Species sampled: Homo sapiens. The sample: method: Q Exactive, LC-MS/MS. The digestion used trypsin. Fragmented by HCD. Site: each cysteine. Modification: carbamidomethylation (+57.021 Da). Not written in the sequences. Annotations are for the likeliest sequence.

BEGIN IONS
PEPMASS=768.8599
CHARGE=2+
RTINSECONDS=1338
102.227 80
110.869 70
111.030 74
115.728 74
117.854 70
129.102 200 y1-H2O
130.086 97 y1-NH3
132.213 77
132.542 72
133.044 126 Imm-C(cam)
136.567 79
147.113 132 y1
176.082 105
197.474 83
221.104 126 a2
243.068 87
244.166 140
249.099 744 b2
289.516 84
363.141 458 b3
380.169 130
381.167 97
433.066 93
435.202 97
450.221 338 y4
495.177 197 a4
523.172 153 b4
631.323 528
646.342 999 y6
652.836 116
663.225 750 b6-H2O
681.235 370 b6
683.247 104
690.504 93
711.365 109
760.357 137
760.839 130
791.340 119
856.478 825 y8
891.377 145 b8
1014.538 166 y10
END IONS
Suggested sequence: (pyro)-QHNCGTPLPVSSEK
Probability correct: 99%
Modified residues: cyclisation to pyroglutamate on the N-terminus; Formula: C64H101N19O23S; Mass error: +0.9 ppm; Explained intensity: 67%; Protein: Exocyst complex component 1 (EXOC1, Q9NV70); Location: 563-576; Protein's organism: Homo sapiens